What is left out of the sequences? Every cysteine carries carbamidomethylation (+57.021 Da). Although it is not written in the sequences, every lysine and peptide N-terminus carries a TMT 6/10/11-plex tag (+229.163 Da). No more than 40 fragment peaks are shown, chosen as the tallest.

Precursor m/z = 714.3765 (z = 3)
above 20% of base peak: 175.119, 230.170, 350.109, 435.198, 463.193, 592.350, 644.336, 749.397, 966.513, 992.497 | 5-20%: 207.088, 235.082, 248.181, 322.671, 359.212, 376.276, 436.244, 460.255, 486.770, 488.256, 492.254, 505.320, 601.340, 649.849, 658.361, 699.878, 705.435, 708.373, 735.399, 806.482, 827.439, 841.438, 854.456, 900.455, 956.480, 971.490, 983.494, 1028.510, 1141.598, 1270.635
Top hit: EELNRELGAGQAPSLGDR
Confidence: almost certain, 99%
Modifications: only the fixed ones
Calculated monoisotopic mass: 2140.1075 Da
Bonds covered: 12 of 17
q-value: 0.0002
Species: Homo sapiens
Observed mass: 2140.108 Da
Order not shown by the fragments: N4-R5, Q11-A12, P13-S14, L15-D17
Ion assignments:
175.119  y1
460.255  y4
644.336  y6
322.671  y6++
900.455  y9
971.490  y10
1028.510  y11
1141.598  y12
1270.635  y13
827.439  y16++
359.212  b1
488.256  b2
601.340  b3
436.244  b5++
649.849  b10++
749.397  b12++
841.438  b14++
854.456  b5-NH3
983.494  b6-NH3
492.254  b6-NH3++
708.373  p-H2O+++
230.170  intact tag

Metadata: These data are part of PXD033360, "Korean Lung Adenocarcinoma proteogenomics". Sample organism: Homo sapiens. Proteins were cut into peptides with trypsin. Peptides were fragmented with HCD and the spectra were recorded on Q Exactive.